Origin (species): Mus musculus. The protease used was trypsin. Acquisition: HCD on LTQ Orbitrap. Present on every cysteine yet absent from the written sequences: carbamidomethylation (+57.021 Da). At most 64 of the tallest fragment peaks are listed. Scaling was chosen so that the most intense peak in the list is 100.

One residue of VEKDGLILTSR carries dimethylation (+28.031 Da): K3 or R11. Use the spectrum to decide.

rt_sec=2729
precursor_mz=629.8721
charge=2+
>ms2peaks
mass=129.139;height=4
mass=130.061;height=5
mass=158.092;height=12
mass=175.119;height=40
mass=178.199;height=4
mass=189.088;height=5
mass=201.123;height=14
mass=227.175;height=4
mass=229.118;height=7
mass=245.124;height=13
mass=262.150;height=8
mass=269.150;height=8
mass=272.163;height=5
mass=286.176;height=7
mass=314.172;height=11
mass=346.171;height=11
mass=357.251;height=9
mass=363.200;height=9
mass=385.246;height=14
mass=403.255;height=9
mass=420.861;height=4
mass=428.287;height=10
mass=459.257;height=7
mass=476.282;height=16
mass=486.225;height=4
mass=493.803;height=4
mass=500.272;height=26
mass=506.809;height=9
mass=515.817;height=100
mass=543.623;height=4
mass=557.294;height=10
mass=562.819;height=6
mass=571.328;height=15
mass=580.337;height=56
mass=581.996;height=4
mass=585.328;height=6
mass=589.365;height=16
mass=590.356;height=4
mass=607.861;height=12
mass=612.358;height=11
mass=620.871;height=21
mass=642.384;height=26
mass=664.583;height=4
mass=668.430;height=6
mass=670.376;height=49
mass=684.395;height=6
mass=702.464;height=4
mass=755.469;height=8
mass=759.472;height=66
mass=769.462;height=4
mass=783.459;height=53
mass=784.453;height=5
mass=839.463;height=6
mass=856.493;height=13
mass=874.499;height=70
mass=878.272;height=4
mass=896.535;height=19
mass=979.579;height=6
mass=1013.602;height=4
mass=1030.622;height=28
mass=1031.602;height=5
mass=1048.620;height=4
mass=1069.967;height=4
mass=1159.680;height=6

The modification is assigned to K3: VEK(+28.03)DGLILTSR. Ion(s) y(7) at 759.472, b(7) at 783.459 and y(8) at 874.499: match for K3, no match for R11.

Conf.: 90%
Fragment annotation: y(1)-NH3 (158.09); y(1) (175.12); int TS (189.09); a(2) (201.12); int LI (227.18); b(2) (229.12); y(2)-NH3 (245.12); y(2) (262.15); int K(+28.03)D (272.16); int EK(+28.03) (286.18); y(3)-NH3 (346.17); a(3) (357.25); y(3) (363.20); b(3) (385.25); y(4)-NH3 (459.26); y(4) (476.28); b(4) (500.27); y(9)-H2O++ (506.81); y(9)++ (515.82); b(5) (557.29); y(10)-H2O++ (571.33); y(10)++ (580.34); y(5) (589.37); prec-H2O++ (620.87); a(6) (642.38); b(6) (670.38); a(7) (755.47); y(7) (759.47); b(7) (783.46); y(8)-H2O (856.49); y(8) (874.50); b(8) (896.54); b(9)-H2O (979.58); y(9)-NH3 (1013.60); y(9) (1030.62)